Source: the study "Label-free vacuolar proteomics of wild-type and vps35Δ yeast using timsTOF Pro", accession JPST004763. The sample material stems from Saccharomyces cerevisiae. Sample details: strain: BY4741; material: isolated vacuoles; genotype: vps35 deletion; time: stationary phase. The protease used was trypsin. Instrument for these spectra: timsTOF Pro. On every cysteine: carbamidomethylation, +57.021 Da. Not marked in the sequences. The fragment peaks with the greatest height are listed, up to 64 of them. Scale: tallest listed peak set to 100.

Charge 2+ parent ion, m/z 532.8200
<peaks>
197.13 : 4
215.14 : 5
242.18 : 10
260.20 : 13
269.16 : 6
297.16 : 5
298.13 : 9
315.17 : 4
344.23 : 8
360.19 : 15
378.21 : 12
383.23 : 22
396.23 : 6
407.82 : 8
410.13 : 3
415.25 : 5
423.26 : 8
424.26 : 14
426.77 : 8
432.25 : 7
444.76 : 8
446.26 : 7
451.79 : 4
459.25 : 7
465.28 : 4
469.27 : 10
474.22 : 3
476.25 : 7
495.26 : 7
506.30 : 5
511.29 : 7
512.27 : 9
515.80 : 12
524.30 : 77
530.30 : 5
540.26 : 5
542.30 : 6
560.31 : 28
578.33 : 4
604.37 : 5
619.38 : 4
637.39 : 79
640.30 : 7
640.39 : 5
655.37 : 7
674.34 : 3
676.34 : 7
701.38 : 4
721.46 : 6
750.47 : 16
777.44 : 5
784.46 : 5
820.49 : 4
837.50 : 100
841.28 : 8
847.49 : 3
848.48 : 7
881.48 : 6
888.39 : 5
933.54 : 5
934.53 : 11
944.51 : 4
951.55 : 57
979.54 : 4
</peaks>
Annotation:
* 260.20 = y(2)
* 297.16 = b(3)-H2O
* 298.13 = b(3)-NH3
* 315.17 = b(3)
* 415.25 = int SLLT
* 423.26 = y(3)
* 506.30 = y(4)-H2O
* 524.30 = y(4)
* 619.38 = y(5)-H2O
* 637.39 = y(5)
* 750.47 = y(6)
* 837.50 = y(7)
* 933.54 = y(8)-H2O
* 934.53 = y(8)-NH3
* 951.55 = y(8)
Peptide: LNSLLTYIK
Conf.: confident, 99%
Next best: none in contention
Modified residues: none | Elemental formula: C50H85N11O14 | Calculated monoisotopic mass: 1063.6277 Da | Share of listed intensity explained: 53% | Cleavages seen: 7 of 8 | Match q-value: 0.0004 | Organism: Saccharomyces cerevisiae